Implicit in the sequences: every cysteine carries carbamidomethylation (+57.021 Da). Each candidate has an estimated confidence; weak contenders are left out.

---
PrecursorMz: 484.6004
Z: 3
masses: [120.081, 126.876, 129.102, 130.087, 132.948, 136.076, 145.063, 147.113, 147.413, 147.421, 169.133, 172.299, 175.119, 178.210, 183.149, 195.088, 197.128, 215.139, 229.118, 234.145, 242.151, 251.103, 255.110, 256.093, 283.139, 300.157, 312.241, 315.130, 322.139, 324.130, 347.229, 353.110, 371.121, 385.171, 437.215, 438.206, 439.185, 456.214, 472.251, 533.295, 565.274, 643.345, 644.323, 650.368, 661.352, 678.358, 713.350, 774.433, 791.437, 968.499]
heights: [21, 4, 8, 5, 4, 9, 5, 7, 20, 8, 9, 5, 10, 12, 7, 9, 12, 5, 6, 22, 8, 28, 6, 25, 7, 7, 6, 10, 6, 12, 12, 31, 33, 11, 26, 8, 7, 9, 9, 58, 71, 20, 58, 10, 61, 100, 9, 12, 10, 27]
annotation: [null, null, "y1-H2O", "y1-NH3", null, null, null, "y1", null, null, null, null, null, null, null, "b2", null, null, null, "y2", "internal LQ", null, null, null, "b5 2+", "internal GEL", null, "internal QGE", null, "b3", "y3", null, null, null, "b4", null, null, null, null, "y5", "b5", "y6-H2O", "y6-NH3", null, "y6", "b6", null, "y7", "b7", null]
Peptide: GHELQLLQGELSK
Assignment confidence: firm, 99%
Formula: C63H106N18O21
Precursor mass error: +0.9 ppm
Bond coverage: 10 of 12
Source protein: Optineurin isoform X3 (LOC113505350, A0A7E5WU49)
Position in protein: 513-525
Neutral mass: 1450.779 Da

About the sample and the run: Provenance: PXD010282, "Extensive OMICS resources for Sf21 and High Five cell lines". Species in the dataset: Spodoptera frugiperda and Trichoplusia ni. Recorded for this sample: strain: High Five; material: cells; extract: tryptic peptides, high pH reversed-phase prefractionated; method: MaxQuant Andromeda peak list, HCD FTMS. The protease here was trypsin. Multiply charged fragments may be listed at their singly charged m/z, since the data were charge-deconvoluted.